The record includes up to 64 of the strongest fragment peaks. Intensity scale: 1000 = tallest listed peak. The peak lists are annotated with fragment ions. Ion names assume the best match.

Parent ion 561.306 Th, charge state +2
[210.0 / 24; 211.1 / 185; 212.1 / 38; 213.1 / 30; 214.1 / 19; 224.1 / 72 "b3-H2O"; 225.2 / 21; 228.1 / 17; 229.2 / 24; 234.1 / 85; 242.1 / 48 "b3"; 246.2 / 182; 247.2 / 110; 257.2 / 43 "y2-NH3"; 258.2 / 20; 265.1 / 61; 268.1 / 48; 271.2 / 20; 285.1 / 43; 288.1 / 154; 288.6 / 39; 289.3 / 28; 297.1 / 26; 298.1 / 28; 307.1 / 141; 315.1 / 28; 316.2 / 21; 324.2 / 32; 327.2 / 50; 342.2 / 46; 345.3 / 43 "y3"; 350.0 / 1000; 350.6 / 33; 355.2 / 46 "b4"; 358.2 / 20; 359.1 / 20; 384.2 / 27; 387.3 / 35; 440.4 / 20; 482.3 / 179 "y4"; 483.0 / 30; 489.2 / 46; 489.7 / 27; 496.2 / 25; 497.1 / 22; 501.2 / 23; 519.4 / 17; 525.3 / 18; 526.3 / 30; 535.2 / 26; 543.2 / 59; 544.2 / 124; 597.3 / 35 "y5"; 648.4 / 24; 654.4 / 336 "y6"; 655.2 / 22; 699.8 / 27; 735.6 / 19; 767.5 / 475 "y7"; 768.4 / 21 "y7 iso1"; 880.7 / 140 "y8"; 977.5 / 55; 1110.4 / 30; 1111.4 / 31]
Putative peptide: GSPLLGDHAVR, probability 99%
Calculated monoisotopic mass: 1120.5989 Da | Share of listed intensity explained: 30% | Protein: Protein FAM117A (FAM117A, Q9C073) | Organism: Homo sapiens | Residues the ladder does not order: G1-P3, A9-R11

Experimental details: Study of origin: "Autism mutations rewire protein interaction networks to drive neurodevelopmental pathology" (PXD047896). The sample was prepared from Homo sapiens. The sample: method: Orbitrap Fusion Lumos, label-free. Proteolysis was carried out with trypsin. Fragmentation: HCD. Expect fragment mass errors of up to 0.5 m/z.